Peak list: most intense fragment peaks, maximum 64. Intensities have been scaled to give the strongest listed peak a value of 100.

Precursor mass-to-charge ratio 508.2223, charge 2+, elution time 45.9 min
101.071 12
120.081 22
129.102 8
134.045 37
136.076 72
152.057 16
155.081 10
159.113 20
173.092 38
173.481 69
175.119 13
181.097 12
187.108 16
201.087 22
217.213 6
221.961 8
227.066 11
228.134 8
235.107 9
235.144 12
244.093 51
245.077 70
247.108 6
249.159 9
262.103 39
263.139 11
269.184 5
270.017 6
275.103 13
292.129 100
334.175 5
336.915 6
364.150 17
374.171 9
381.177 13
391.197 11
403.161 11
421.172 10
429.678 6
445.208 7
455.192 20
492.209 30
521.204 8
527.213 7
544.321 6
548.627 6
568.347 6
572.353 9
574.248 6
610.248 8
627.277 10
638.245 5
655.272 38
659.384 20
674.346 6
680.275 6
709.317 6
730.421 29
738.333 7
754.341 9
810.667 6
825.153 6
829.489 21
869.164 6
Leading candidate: AEYQYVQD (0.99)
Elemental formula: C45H62N10O17; Share of listed intensity explained: 45%; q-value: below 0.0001; Protein match: GMP phosphodiesterase delta subunit domain-containing protein (CHLRE_07g356400v5, A8JFW5); Species: Chlamydomonas reinhardtii
Marked peaks:
101.071 12 Imm-Q
120.081 22 unknown
129.102 8 unknown
134.045 37 y1
136.076 72 Imm-Y
152.057 16 unknown
155.081 10 unknown
159.113 20 unknown
173.092 38 a2
173.481 69 unknown
175.119 13 unknown
181.097 12 unknown
187.108 16 unknown
201.087 22 b2
217.213 6 unknown
221.961 8 unknown
227.066 11 unknown
228.134 8 unknown
235.107 9 unknown
235.144 12 unknown
244.093 51 y2-H2O
245.077 70 y2-NH3
247.108 6 unknown
249.159 9 unknown
262.103 39 y2
263.139 11 unknown
269.184 5 unknown
270.017 6 unknown
275.103 13 unknown
292.129 100 unknown
334.175 5 unknown
336.915 6 unknown
364.150 17 b3
374.171 9 unknown
381.177 13 unknown
391.197 11 internal-QYV
403.161 11 internal-EYQ-H2O
421.172 10 internal-EYQ
429.678 6 unknown
445.208 7 unknown
455.192 20 internal-YQY
492.209 30 b4
521.204 8 unknown
527.213 7 unknown
544.321 6 unknown
548.627 6 unknown
568.347 6 unknown
572.353 9 unknown
574.248 6 unknown
610.248 8 unknown
627.277 10 a5
638.245 5 b5-NH3
655.272 38 b5
659.384 20 unknown
674.346 6 unknown
680.275 6 unknown
709.317 6 unknown
730.421 29 unknown
738.333 7 unknown
754.341 9 b6
810.667 6 unknown
825.153 6 unknown
829.489 21 unknown
869.164 6 unknown

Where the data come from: The sample originates from Chlamydomonas reinhardtii. Recorded for this sample: material: soluble secretome of mating gametes; extract: SDS-PAGE gel slice, tryptic digest. The proteins underwent trypsin digestion. The fragmentation method was HCD, and the measurements were made on Orbitrap Fusion.